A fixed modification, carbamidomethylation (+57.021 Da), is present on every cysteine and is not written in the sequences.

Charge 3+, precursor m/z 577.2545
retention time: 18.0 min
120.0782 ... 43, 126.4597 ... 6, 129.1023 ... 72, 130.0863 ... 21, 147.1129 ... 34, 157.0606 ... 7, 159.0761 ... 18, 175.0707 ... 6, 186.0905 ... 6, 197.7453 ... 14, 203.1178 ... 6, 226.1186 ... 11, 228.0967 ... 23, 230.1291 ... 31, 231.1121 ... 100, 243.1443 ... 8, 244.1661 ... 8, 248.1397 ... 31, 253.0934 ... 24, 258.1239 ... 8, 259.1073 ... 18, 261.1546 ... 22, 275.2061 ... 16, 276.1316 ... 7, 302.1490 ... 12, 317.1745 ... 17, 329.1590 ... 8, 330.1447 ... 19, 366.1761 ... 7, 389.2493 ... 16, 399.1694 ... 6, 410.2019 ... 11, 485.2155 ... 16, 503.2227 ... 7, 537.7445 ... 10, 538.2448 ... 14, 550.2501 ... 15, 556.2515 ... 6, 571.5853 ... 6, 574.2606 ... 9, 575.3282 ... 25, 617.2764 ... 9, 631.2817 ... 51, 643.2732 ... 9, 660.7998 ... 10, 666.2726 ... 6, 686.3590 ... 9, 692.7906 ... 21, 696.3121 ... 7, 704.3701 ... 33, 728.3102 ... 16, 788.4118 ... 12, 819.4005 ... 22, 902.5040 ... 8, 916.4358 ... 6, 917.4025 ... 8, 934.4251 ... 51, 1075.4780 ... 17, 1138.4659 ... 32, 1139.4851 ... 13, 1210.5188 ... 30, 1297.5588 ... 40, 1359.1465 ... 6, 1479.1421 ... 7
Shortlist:
  QFASSAGM[Oxidation]DDEWNKK	99%
Modified residues: oxidation on M8; Calculated mass: 1728.7413 Da; Species: Sordaria macrospora; Residues whose order the peaks leave open: Q1-F2, A3-A6, G7-M8
Ions assigned:
* 120.0782 = immonium F
* 129.1023 = y1-H2O
* 130.0863 = y1-NH3
* 147.1129 = y1
* 157.0606 = internal-SS-H2O
* 159.0761 = internal-AS
* 175.0707 = internal-SS
* 243.1443 = internal-NK
* 248.1397 = a2
* 258.1239 = b2-H2O
* 259.1073 = b2-NH3
* 275.2061 = y2
* 276.1316 = b2
* 329.1590 = b3-H2O
* 330.1447 = b3-NH3
* 389.2493 = y3
* 410.2019 = y6^2
* 503.2227 = b5-H2O
* 571.5853 = precursor-NH3^3
* 574.2606 = b6-H2O
* 575.3282 = y4
* 631.2817 = b7-H2O
* 686.3590 = y5-H2O
* 704.3701 = y5
* 819.4005 = y6
* 917.4025 = y7-NH3
* 934.4251 = y7
* 1138.4659 = y9

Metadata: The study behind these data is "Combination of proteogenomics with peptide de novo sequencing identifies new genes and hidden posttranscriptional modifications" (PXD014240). The sample was prepared from Sordaria macrospora. Sample conditions: strain: R19027 (wild type); genotype: wild type; genome: PRJNA391581; material: mycelium; time: 7 days; medium: BMM liquid medium; method: trypsin digestion, pH 8. Digestion was done with trypsin.